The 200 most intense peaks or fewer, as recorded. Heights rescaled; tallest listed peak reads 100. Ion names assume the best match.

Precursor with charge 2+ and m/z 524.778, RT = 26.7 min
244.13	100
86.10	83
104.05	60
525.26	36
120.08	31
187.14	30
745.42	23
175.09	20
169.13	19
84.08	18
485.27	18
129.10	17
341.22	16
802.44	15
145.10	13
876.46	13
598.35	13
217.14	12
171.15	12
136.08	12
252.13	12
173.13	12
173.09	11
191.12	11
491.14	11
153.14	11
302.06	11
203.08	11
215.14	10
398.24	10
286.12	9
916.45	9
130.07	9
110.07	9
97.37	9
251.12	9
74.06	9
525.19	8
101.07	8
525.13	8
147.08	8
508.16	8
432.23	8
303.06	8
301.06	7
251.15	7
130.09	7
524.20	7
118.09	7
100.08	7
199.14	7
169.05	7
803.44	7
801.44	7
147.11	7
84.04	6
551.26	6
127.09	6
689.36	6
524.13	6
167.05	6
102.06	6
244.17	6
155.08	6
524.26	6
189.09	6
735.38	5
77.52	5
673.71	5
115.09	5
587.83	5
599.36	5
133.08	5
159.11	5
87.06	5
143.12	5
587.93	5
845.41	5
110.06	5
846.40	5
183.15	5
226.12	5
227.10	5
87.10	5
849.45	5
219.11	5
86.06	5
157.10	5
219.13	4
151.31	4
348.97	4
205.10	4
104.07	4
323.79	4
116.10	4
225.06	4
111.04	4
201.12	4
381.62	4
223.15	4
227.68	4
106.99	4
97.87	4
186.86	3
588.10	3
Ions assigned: 147.11 = y1; 244.17 = y2; 341.22 = y3; 398.24 = y4; 485.27 = y5; 598.35 = y6; 745.42 = y7; 876.46 = y8; 173.09 = b2; 129.10 = y1-H2O; 130.09 = y1-NH3; 155.08 = b2-H2O; 286.12 = b3-H2O; 145.10 = a2; 252.13 = int GPP; 74.06 = imm(T); 84.08 = imm(K-NH3); 86.10 = imm(L/I); 104.05 = imm(M); 120.08 = imm(F); 87.10 = imm(L/I) iso1
Putative peptide: ATMFISGPPK - confident
Calculated mass: 1047.5423 Da | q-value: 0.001 | Protein: GREB1-like protein (GREB1L, Q9C091) | Location: 317-326 | Species: Homo sapiens | Residues the ladder does not order: A1-T2

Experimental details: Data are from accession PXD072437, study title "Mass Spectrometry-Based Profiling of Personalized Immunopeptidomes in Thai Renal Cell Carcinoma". The sample originates from Homo sapiens. Conditions of this sample: material: kidney tumour tissue; clinical group: renal cell carcinoma; extract: HLA class I immunopeptides (W6/32 immunoprecipitation); fraction: 2. Undigested sample; no protease applied. Acquisition was done on Q Exactive HF.